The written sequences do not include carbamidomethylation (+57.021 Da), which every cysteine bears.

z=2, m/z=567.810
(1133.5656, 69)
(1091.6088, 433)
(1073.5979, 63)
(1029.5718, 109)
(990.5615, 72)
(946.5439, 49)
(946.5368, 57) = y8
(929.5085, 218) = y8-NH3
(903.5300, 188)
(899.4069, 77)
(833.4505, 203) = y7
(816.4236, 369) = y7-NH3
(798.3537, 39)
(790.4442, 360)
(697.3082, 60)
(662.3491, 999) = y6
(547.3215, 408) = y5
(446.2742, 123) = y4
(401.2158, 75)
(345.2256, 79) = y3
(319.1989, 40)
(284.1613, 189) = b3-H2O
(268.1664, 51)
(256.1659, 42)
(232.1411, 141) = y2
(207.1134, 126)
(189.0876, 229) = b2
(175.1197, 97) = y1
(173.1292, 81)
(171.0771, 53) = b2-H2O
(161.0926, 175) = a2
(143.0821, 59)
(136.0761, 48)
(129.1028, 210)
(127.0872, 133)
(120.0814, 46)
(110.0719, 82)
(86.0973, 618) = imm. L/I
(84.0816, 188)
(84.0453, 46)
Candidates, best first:
* TSLK[Carbamyl]DTTIGR (confidence 90%)
Modified residues: carbamylation on K4; Share of listed intensity explained: 59%; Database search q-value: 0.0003; Protein match: DNA-directed RNA polymerase subunit beta' (rpoC, A0A7H8UAG5); Protein's organism: Enterobacter cloacae; Neutral mass: 1133.605 Da

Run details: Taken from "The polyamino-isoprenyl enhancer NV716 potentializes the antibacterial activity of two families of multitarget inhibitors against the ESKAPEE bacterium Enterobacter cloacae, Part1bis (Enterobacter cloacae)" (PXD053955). The analysed material came from Enterobacter cloacae. Peptides were produced with trypsin as the protease. Instrument for these spectra: Q Exactive Plus. Note that fragments of known charge are reported as if singly charged.